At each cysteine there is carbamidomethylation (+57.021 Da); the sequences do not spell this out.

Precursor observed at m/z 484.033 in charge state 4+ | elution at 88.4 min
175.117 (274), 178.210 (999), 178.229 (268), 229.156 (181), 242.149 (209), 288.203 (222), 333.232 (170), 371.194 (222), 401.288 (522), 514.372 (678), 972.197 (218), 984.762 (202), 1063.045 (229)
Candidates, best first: {"LQTYK(+114.04)TAVETAVLLLR": "90%"}
PTMs: a diglycine remnant of ubiquitin on K5 | Molecular formula: C87H149N23O26 | Calculated monoisotopic mass: 1932.1044 Da | Share of listed intensity explained: 43% | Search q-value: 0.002 | Protein: T-complex protein 1 subunit gamma (CCT3, P49368) | Location: 503-518 | Order not fixed by the main ion series: L1-Q2, T3-V12
Fragment ions:
| m/z | ion |
|---|---|
| 175.12 | y1 |
| 288.20 | y2 |
| 401.29 | y3 |
| 514.37 | y4 |
| 242.15 | b2 |

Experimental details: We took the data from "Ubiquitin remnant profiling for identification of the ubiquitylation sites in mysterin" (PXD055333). Source organism: Homo sapiens. The digest was prepared with trypsin. Acquisition: HCD on Orbitrap Fusion Lumos.